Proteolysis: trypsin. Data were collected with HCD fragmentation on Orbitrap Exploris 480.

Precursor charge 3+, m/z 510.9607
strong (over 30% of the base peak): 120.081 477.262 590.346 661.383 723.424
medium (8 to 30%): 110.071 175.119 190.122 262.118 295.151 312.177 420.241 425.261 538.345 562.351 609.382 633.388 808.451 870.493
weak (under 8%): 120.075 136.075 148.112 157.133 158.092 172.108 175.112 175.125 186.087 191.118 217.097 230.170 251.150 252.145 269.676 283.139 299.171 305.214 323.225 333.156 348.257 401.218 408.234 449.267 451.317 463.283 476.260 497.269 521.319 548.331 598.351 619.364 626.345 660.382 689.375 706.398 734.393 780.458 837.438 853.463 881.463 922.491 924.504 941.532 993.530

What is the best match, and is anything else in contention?
[+304.2071]-DGLAFNALIHR
Confidence in the match: confident

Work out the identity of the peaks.
175.119 is y1 +R; 312.177 is y2 +H; 425.261 is y3 +I; 538.345 is y4 +L; 269.676 is y4^2; 609.382 is y5 +A; 723.424 is y6 +N; 870.493 is y7 +F; 941.532 is y8 +A; 420.241 is b1 +[+304.2071]-D; 477.262 is b2 +G; 590.346 is b3 +L; 661.383 is b4 +A; 808.451 is b5 +F; 922.491 is b6 +N; 993.530 is b7 +A; 158.092 is y1-NH3; 295.151 is y2-NH3; 408.234 is y3-NH3; 521.319 is y4-NH3; 706.398 is y6-NH3; 853.463 is y7-NH3; 924.504 is y8-NH3; 449.267 is a2; 562.351 is a3; 633.388 is a4; 780.458 is a5; 186.087 is int(NA); 251.150 is int(IH); 262.118 is int(FN); 299.171 is int(NAL); 333.156 is int(AFN); 110.071 is imm. H; 120.081 is imm. F; 305.214 is intact tag

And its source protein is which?
Alpha-actinin-4 (ACTN4, O43707), residues 194 to 204; number of other genes with the same peptide: 1.

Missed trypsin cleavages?
Zero missed sites.